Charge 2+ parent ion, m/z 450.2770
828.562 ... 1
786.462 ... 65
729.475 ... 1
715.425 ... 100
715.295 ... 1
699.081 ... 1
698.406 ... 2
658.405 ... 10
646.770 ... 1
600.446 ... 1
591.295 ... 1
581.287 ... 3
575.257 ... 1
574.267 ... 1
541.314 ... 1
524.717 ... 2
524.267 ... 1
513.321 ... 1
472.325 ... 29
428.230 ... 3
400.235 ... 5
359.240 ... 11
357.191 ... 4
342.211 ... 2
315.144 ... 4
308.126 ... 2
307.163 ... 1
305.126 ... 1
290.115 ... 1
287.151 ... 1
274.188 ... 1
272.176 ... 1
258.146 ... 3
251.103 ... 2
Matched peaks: y3 at 359.240, y4 at 472.325, y5 at 658.405, y6 at 715.425, y7 at 786.462, b4 at 428.230, b5 at 541.314, y3-NH3 at 342.211, y6-NH3 at 698.406, a4 at 400.235, a5 at 513.321, int(AGW) at 315.144, int(GWL) at 357.191
Top hit: IAGWLLAR
Match confidence: 99%
PTMs: none
Formula: C43H70N12O9
Calculated monoisotopic mass: 898.5389 Da
Precursor error: +0.6 ppm
Explained intensity: 88%
Bonds covered: 5 of 7
Protein's organism: Myxococcus xanthus
Neutral mass: 898.539 Da
Specificity: one end was not made by the enzyme
Residues the ladder does not order: L6-R8

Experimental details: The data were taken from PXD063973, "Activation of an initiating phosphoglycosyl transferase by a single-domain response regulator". The sample under study is from Myxococcus xanthus DK 1622. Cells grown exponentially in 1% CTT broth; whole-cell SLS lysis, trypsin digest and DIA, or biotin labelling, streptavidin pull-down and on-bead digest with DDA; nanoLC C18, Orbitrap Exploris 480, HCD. Conditions of this sample: strain: DK1622 background; material: cells. The digestion used trypsin. Mass spectrometer Orbitrap Exploris 480, fragmentation HCD.